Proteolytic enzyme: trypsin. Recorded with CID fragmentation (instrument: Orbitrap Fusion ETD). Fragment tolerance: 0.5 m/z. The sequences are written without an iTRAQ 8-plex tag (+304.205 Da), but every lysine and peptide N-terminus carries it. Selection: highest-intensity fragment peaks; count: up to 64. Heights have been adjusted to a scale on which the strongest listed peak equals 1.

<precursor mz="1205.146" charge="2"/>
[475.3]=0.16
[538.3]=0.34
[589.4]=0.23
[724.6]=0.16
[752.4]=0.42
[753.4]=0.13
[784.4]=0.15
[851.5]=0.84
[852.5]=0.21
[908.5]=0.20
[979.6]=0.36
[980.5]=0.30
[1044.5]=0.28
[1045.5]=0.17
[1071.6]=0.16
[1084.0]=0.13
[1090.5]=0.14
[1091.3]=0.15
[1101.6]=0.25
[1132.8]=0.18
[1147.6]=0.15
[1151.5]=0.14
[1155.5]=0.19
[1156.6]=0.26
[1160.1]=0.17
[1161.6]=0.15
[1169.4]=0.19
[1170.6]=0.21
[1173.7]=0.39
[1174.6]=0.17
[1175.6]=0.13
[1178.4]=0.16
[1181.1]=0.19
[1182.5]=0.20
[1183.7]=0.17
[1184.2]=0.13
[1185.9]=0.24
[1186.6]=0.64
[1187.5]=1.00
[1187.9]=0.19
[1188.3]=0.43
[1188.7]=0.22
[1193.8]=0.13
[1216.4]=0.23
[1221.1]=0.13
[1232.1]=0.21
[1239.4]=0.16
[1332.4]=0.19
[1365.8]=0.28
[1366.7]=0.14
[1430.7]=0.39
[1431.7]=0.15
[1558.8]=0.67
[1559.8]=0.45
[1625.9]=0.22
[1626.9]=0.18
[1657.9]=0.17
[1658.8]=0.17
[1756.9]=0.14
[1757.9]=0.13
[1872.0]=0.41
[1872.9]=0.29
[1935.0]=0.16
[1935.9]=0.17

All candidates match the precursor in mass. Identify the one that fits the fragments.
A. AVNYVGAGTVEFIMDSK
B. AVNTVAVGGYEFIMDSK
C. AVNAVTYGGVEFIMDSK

A, namely AVNYVGAGTVEFIMDSK. Matched b and y ions stand at 18 for A, 11 for B and 11 for C.

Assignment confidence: 0.99
Peak labels:
- b2, 475.3
- y2, 538.3
- b3, 589.4
- b4, 752.4
- b4 iso1, 753.4
- y4, 784.4
- b5, 851.5
- b5 iso1, 852.5
- b6, 908.5
- b7, 979.6
- y6, 1044.5
- y6 iso1, 1045.5
- y7-NH3, 1156.6
- y7, 1173.7
- y7 iso1, 1174.6
- b11, 1365.8
- b11 iso1, 1366.7
- y10, 1430.7
- y10 iso1, 1431.7
- y12, 1558.8
- y12 iso1, 1559.8
- b13, 1625.9
- b13 iso1, 1626.9
- y13, 1657.9
- y13 iso1, 1658.8
- b14, 1756.9
- b14 iso1, 1757.9
- b15, 1872.0
- b15 iso1, 1872.9
- y15, 1935.0
- y15 iso1, 1935.9